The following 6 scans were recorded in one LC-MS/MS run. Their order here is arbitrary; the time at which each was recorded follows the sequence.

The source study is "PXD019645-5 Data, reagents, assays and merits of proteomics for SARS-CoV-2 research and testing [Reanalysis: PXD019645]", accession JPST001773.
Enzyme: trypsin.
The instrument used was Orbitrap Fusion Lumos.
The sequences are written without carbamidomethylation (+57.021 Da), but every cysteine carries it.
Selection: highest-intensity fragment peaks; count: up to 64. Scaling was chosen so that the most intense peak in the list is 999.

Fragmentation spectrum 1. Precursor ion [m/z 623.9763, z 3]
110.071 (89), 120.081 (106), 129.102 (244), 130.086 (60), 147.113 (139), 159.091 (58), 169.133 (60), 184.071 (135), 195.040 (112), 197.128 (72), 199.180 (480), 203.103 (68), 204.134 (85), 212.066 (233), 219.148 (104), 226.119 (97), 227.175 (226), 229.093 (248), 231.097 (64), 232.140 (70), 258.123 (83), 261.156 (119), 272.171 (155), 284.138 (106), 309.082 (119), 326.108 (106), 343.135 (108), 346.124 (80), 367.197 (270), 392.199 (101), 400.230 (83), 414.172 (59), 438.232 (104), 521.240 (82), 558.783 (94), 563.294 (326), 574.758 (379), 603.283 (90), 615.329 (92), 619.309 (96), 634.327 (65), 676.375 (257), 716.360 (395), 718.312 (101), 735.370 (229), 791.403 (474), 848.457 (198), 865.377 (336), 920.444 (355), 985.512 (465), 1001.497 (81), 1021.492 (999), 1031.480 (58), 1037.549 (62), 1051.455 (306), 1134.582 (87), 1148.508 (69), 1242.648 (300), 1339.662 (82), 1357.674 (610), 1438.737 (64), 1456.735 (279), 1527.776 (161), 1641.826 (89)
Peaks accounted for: {"y1": 147.113, "y2": 261.156, "y3": 392.199, "y4": 521.240, "y5": 634.327, "y6": 735.370, "y7": 848.457, "y8": 985.512, "y11": 1242.648, "y12": 1357.674, "y13": 1456.735, "y14": 1527.776, "y15": 1641.826, "b2": 229.093, "b3": 343.135, "b4": 414.172, "y1-H2O": 129.102, "y1-NH3": 130.086, "y12-H2O": 1339.662, "y13-H2O": 1438.737, "b2-NH3": 212.066, "b3-NH3": 326.108, "imm H": 110.071}
Possible peptides:
#1 NNNAVDSGIHLTIEMNK [99%]
Elution time: 9.9 minutes

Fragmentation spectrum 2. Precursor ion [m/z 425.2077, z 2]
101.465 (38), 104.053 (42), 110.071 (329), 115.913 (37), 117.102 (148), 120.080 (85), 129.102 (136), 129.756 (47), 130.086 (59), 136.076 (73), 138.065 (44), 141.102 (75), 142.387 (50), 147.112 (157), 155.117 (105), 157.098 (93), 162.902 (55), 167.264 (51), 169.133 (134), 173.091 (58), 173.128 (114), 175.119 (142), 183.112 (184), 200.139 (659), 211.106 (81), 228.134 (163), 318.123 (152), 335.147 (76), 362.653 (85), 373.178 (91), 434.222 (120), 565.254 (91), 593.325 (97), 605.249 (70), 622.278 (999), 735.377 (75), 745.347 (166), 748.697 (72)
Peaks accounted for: {"y1": 175.119, "y2": 335.147, "y3": 434.222, "y4": 565.254, "y5": 622.278, "y6": 735.377, "b2": 228.134, "y2-NH3": 318.123, "y5-NH3": 605.249, "b2-NH3": 211.106, "a2": 200.139, "imm M": 104.053}
Possible peptides:
#1 NLGMVCR [95%]
Elution time: 5.8 minutes

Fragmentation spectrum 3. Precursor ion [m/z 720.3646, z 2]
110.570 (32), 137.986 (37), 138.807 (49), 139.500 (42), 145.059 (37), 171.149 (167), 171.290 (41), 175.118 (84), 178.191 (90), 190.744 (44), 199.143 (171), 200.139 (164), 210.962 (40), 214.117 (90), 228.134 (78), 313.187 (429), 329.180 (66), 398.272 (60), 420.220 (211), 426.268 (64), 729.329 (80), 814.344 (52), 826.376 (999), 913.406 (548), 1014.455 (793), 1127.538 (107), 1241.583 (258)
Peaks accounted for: {"y1": 175.118, "y4": 420.220, "y7": 729.329, "y8": 826.376, "y9": 913.406, "y10": 1014.455, "y11": 1127.538, "y12": 1241.583, "b2": 199.143, "b3": 313.187, "b4": 426.268, "a2": 171.149, "a4": 398.272, "int NI-CO": 200.139, "int VN": 214.117, "int NI": 228.134, "int NIT": 329.180}
Possible peptides:
#1 VVNITSPGHDASSR [99%]
Elution time: 4.6 minutes

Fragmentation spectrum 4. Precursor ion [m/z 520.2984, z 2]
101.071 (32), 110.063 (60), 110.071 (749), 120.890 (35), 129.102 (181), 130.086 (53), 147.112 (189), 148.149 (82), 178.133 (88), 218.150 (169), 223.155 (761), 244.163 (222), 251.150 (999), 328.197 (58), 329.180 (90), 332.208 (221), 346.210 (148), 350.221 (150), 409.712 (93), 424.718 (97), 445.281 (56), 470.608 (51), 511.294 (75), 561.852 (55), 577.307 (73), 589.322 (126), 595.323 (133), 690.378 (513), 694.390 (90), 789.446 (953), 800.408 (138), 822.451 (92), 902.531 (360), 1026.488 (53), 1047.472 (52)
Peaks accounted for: {"y1": 147.112, "y2": 218.150, "y3": 346.210, "y4": 445.281, "y6": 589.322, "y7": 690.378, "y8": 789.446, "y9": 902.531, "b2": 251.150, "b3": 350.221, "b6": 595.323, "b7": 694.390, "b8": 822.451, "y1-H2O": 129.102, "y1-NH3": 130.086, "y3-H2O": 328.197, "y3-NH3": 329.180, "b3-H2O": 332.208, "b6-H2O": 577.307, "a2": 223.155, "precursor-H2O(2+)": 511.294, "imm Q": 101.071, "imm H": 110.071}
Possible peptides:
#1 HLVTGSVQAK [99%]
Elution time: 3.3 minutes

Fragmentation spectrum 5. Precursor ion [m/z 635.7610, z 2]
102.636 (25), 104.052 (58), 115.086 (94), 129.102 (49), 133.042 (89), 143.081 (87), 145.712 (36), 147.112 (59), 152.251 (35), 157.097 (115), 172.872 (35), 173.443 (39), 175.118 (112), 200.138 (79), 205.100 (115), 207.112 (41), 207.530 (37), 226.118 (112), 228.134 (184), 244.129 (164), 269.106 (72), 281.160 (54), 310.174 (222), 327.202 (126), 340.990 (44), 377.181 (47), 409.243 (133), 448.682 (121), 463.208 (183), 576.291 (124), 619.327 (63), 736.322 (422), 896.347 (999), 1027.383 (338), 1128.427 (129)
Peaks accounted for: {"y1": 175.118, "y3": 463.208, "y4": 576.291, "y5": 736.322, "y6": 896.347, "y6(2+)": 448.682, "y7": 1027.383, "y8": 1128.427, "b2": 143.081, "b3": 244.129, "b3-H2O": 226.118, "a2": 115.086, "imm M": 104.052, "imm C(cam)": 133.042}
Possible peptides:
#1 AATMCCLCQR [99%]
Elution time: 5.7 minutes

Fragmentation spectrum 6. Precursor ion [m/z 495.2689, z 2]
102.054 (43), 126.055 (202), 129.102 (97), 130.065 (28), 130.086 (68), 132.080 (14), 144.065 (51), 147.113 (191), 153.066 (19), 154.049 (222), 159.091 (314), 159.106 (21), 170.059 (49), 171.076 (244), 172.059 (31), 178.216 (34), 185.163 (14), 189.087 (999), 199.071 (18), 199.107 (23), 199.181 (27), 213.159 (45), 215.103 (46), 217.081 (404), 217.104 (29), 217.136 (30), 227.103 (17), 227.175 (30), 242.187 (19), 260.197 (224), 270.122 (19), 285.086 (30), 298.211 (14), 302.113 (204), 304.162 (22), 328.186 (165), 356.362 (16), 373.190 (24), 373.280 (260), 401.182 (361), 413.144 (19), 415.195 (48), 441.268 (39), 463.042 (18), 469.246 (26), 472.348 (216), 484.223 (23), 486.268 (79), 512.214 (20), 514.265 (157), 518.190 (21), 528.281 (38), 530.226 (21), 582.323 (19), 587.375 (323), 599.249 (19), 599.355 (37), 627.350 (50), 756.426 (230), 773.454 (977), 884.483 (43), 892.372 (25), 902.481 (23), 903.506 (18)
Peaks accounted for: {"y1": 147.113, "y2": 260.197, "y3": 373.280, "y4": 472.348, "y5": 587.375, "y6": 773.454, "b2": 217.081, "b4": 518.190, "y1-H2O": 129.102, "y1-NH3": 130.086, "y2-H2O": 242.187, "y6-NH3": 756.426, "y7-H2O": 884.483, "b2-H2O": 199.071, "b5-H2O": 599.249, "a2": 189.087, "precursor-H2O(2+)": 486.268, "int VL-CO": 185.163, "int LL-CO": 199.181, "int VL": 213.159, "int DV": 215.103, "int LL": 227.175, "int WD": 302.113, "int DVL": 328.186, "int WDV": 401.182, "int DVLL": 441.268, "int WDVL": 514.265, "int EWDV": 530.226, "imm E": 102.054, "imm W": 159.091}
Possible peptides:
#1 SEWDVLLK [99%]
Elution time: 12.5 minutes